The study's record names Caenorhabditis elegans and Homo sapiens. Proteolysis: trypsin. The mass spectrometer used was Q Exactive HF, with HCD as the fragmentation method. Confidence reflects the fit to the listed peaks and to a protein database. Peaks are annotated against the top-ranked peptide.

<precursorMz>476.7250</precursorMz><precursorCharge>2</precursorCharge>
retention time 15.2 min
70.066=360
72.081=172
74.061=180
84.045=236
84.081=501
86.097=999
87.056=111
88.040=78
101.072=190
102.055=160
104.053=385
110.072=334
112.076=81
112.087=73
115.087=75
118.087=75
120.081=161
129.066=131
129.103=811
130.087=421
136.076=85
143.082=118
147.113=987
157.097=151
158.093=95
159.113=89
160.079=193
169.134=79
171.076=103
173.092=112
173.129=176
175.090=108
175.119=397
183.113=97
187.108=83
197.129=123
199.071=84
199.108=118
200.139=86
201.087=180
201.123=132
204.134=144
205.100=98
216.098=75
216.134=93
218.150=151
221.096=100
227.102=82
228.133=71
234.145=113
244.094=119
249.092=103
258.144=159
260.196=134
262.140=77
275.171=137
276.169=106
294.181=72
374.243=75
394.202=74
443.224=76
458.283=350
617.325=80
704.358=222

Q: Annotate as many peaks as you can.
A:
y1+ +K	147.113
y2+ +L	260.196
y3+ +N	374.243
y5+ +NE	617.325
y6+ +S	704.358
b2+ +M[+15.9949]T	249.092
y1-H2O+	129.103
y1-NH3+	130.087
y7-H2O++	394.202
a2+	221.096
immonium T	74.061
immonium E-H2O	84.045
immonium K-NH3	84.081
immonium L/I	86.097
immonium N	87.056
immonium E	102.055
immonium M	104.053

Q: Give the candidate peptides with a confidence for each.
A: M[+15.9949]TSNENLK - 0.99

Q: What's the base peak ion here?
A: For m/z 86.097, the assignment is immonium L/I: the immonium ion of leucine or isoleucine.

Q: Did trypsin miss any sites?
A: None.